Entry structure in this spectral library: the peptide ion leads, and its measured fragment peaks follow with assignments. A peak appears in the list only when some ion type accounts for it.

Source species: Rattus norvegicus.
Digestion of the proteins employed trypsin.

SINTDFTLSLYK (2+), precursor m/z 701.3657
120.0807|13 immonium F
129.1020|7 y1-H2O
130.0860|6 y1-NH3
136.0753|8 immonium Y
147.1124|10 y1
173.1280|100 a2
187.1435|2 internal TL-CO
188.1024|6 internal NT-CO
198.0867|5 internal NT-H2O
199.0708|4 internal TD-H2O
201.1228|17 b2
215.1384|2 internal TL
216.0972|12 internal NT
217.0816|2 internal TD
228.1337|2 internal IN
231.1123|2 internal FT-H2O
249.1222|2 internal FT
284.1592|3 internal TLS-H2O
302.1700|2 internal TLS
310.1752|15 y2
313.1129|3 internal NTD-H2O
315.1655|3 b3
331.1237|3 internal NTD
346.1391|3 internal TDF-H2O
364.1490|4 internal TDF
423.2588|4 y3
510.2905|9 y4
623.3748|4 y5
724.4218|6 y6
871.4896|5 y7
986.5192|2 y8
1087.5653|2 y9
1184.5852|2 y10-NH3
1201.6093|2 y10
Confidence in the match: 99%

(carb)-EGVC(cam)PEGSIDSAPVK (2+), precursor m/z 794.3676
102.0550|21 immonium E
129.1020|52 y1-H2O
130.0860|16 y1-NH3
133.0427|87 immonium C(cam)
145.0603|16 a1
147.1123|35 y1
157.0967|9 internal GV
169.0964|6 internal AP
169.1329|16 internal PV-CO
173.0552|77 b1
187.0708|26 internal EG
197.1279|16 internal PV
199.1070|13 internal PE-CO
227.1018|23 internal PE
230.0764|100 b2
240.1336|13 internal GSI-H2O
246.1803|9 y2
258.0901|7 internal C(cam)P
258.1442|7 internal GSI
284.1232|24 internal PEG
301.1497|60 a3
317.1268|10 internal GVC(cam)
329.1443|52 b3
343.2328|77 y3
371.1551|12 internal PEGS
387.1321|17 internal C(cam)PE
414.2695|19 y4
501.3012|31 y5
550.2830|12 y11²⁺
599.2653|17 internal PEGSID
616.3279|22 y6
630.3000|6 y12²⁺
729.4106|7 y7
816.4442|8 y8
873.4643|28 y9
1002.5064|12 y10
1099.5587|64 y11
1259.5902|13 y12
Confidence in the match: 90%

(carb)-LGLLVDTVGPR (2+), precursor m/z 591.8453
112.0869|4 immonium R-NH3
129.1021|50 a1
143.1176|8 internal GL-CO
157.0969|39 b1
158.0919|3 y1-NH3
171.1123|15 internal GL
175.1185|9 y1
185.1646|6 internal LV-CO
199.1802|6 internal LL-CO
213.1591|5 internal LV
214.1182|100 b2
217.0818|3 internal DT
227.1748|4 internal LL
255.1448|13 y2-NH3
272.1711|8 y2
284.1963|13 internal GLL
298.1386|4 internal VDT-H2O
299.2072|31 a3
311.1821|3 y3-H2O
312.1660|29 y3-NH3
316.1492|4 internal VDT
327.2020|51 b3
329.1924|16 y3
411.2349|3 y4-NH3
428.2608|7 y4
429.2334|3 internal LVDT
440.2861|8 b4
529.3085|50 y5
644.3349|40 y6
743.4029|68 y7
856.4865|60 y8
969.5707|4 y9
1026.5914|24 y10
Confidence in the match: 90%

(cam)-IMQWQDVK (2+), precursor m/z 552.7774
101.0711|8 immonium Q
104.0529|5 immonium M
129.1020|16 y1-H2O
130.0860|11 y1-NH3
143.1175|100 a1
147.1123|17 y1
159.0911|8 immonium W
244.0920|6 internal QD
246.1804|13 y2
260.1055|8 internal MQ
274.1573|8 a2
287.1491|2 internal QW-CO
302.1520|3 b2
315.1443|6 internal QW
343.1597|2 internal QDV
361.2070|6 y3
430.1704|6 internal WQD
446.1839|2 internal MQW
471.2546|3 y4-H2O
472.2391|4 y4-NH3
489.2650|4 y4
675.3435|6 y5
785.3912|3 y6-H2O
786.3763|4 y6-NH3
803.4008|3 y6
934.4413|4 y7
Confidence in the match: 85%

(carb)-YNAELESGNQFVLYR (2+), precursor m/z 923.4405
101.0710|25 immonium Q
102.0550|16 immonium E
120.0807|100 immonium F
136.0753|79 immonium Y
158.0918|11 y1-NH3
175.1185|59 y1
179.0809|28 a1
207.0759|28 b1
315.1286|15 internal NAE
321.1182|52 b2
338.1819|14 y2
392.1553|38 b3
451.2646|23 y3
521.1970|20 b4
996.5239|15 y8
1083.5557|38 y9
1212.5979|28 y10
1325.6831|27 y11
1454.7185|11 y12
Confidence in the match: 90%